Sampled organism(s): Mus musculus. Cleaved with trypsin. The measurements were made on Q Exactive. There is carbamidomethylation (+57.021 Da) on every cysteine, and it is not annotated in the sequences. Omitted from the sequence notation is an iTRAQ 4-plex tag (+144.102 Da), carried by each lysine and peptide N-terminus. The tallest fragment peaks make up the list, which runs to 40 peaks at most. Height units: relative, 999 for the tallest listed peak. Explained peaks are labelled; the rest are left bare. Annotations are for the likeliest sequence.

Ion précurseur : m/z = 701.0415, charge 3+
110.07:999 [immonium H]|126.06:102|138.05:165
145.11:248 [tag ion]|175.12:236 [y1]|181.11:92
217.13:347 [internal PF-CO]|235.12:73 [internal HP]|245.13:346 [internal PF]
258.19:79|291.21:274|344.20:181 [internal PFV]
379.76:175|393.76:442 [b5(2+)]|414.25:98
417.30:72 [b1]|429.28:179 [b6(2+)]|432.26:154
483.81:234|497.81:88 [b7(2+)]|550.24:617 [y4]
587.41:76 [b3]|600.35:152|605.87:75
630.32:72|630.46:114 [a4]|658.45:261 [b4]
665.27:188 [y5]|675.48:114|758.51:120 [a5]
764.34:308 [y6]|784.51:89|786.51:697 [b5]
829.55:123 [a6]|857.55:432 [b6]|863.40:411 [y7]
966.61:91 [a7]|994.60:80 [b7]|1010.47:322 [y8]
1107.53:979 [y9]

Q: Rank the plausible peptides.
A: KLGAQAHPFVVDCSQR (0.99)

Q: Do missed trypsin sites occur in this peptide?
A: Missed after K1; count 1.

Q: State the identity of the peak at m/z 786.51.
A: Identity of m/z 786.51: b5 - the first 5 residues (KLGAQ), charge 1+.

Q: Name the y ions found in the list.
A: y1, y4, y5, y6, y7, y8 and y9.